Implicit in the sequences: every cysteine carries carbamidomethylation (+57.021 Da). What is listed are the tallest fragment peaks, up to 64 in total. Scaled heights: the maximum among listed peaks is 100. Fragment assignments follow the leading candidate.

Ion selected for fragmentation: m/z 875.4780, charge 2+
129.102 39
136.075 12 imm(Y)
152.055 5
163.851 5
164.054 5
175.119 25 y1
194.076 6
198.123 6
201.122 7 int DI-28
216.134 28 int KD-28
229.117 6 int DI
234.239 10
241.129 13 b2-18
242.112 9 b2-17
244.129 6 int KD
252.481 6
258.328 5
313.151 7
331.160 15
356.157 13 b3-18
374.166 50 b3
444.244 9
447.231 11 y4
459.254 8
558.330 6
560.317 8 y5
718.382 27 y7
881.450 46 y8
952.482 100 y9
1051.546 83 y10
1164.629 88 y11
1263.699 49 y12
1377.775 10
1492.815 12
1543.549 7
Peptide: [Carbamyl]-SKDIVLVAYSALGSQR
Confidence: very high
Calculated mass: 1748.9421 Da; Bond coverage: 10 of 15; Neutral mass: 1748.941 Da

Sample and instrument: This sample is of Homo sapiens origin. Sample conditions: material: lung tissue; clinical group: lung squamous cell carcinoma tumor; method: label-free LC-MS/MS, Q Exactive, basic reversed-phase fractionation; fraction: bRPLC fraction 04. Protease used: trypsin. Fragmented using HCD.